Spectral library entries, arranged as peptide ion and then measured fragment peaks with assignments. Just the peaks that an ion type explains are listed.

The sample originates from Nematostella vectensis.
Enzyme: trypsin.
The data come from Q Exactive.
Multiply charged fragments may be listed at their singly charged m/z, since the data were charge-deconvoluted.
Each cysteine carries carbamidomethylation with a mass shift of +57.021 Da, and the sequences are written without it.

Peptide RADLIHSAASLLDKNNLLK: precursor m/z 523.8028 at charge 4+
• 1004.524; I=100 (b10-H2O)
• 569.341; I=74 (b5)
• 1022.538; I=60 (b10)
• 935.505; I=56 (b9)
• 706.399; I=45 (b6)
• 456.257; I=43 (b4)
• 1117.617; I=40 (b11-H2O)
• 844.487; I=35 (y7)
• 793.432; I=31 (b7)
• 147.113; I=29 (y1)
• 846.459; I=29 (b8-H2O)
• 343.172; I=29 (b3)
• 1523.852; I=29 (y14)
• 1386.791; I=27 (y13)
• 1363.731; I=23 (b13)
• 864.469; I=23 (b8)
Probability correct: 0.99

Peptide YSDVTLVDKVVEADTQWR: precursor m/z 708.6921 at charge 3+
• 1004.479; I=100 (y8)
• 905.410; I=84 (y7)
• 776.370; I=59 (y6)
• 1659.869; I=58 (y14)
• 1103.549; I=56 (y9)
• 590.304; I=53 (y4)
• 366.130; I=49 (b3)
• 1960.996; I=45 (y17)
• 1346.667; I=44 (y11)
• 1873.972; I=43 (y16)
• 1231.645; I=34 (y10)
• 705.332; I=34 (y5)
• 223.108; I=33 (a2)
• 213.160; I=31 (internal LV)
• 185.165; I=28 (internal LV-CO)
• 348.119; I=27 (b3-H2O)
• 1445.736; I=26 (y12)
• 215.139; I=23 (internal TL)
• 1558.818; I=19 (y13)
• 201.123; I=16 (internal VT)
• 251.102; I=16 (b2)
• 244.130; I=15 (internal DK)
• 1758.942; I=15 (y15)
• 175.119; I=14 (y1)
• 343.199; I=14 (internal VDK)
• 187.144; I=13 (internal TL-CO)
• 442.267; I=13 (internal VDKV)
Probability correct: 0.99